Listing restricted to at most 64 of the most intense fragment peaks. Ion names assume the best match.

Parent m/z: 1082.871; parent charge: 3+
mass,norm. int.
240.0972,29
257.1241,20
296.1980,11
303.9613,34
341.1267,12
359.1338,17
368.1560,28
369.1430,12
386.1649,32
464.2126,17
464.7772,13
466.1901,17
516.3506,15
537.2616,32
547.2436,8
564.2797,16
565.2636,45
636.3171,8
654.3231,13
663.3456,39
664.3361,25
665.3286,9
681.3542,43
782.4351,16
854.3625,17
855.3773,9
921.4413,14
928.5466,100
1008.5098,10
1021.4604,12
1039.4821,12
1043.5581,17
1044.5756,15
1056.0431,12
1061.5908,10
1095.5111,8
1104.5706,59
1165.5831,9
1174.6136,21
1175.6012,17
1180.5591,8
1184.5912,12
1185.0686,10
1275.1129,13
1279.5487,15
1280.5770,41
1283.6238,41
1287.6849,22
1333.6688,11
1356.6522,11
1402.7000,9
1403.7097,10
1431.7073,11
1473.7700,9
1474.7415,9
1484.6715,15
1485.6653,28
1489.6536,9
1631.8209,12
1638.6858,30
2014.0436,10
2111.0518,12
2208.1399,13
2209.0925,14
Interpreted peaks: 516.3506: y5; 928.5466: y9; 464.7772: y9^2+; 1043.5581: y10 +D; 1174.6136: y11 +M; 1287.6849: y12 +L; 1402.7000: y13 +D; 1473.7700: y14 +A; 1631.8209: y16 +SA; 2014.0436: y20; 2111.0518: y21 +P; 1056.0431: y21^2+; 2208.1399: y22 +P; 1104.5706: y22^2+; 1184.5912: y23^2+ +C(+57.02); 1283.6238: y25^2+ +PT; 257.1241: b2 +QQ; 386.1649: b3 +E; 681.3542: b6 +PVV; 1039.4821: b9 +PTC(+57.02); 1275.1129: y25-17^2+; 240.0972: b2-17; 368.1560: b3-18; 369.1430: b3-17; 466.1901: b4-17; 564.2797: b5-18; 565.2636: b5-17; 663.3456: b6-18; 664.3361: b6-17; 1021.4604: b9-18; 1484.6715: b14-18; 1485.6653: b14-17; 296.1980: internal PVV; 464.2126: internal PPPGD; 654.3231: internal PVVPTC(+57.02); 1403.7097: y13 13C
Best candidate: QQEPVVPTC(+57.02)PPPGDLSAADLMDPSLDKAAVK (secure)
Molecular formula: C140H228N36O48S2
Calculated monoisotopic mass: 3245.5948 Da
Intensity explained: 66%
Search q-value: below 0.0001
Protein match: Obscurin (Obscn, A2AAJ9)
Residues: 5797-5827
Protein's organism: Mus musculus
Precursor neutral mass: 3245.591 Da
Order taken from the database: P4-V6, P7-T8, P12-L15, S16-A17, P23-D26, K27-K31

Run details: The sample material stems from Mus musculus. The study examines brain proteome changes in a creatine transporter (Slc6a8) knockout mouse model of creatine transporter deficiency and the effect of intranasal dodecyl creatine ester treatment. Label-free proteomics was done on cortex, hippocampus, cerebellum, brain stem and muscle from wild-type, vehicle-treated knockout and treated knockout mice (8 per group). This run set holds vehicle-treated knockout and wild-type mice. Digestion of the proteins employed trypsin. Fragmentation: HCD; instrument: Q Exactive HF.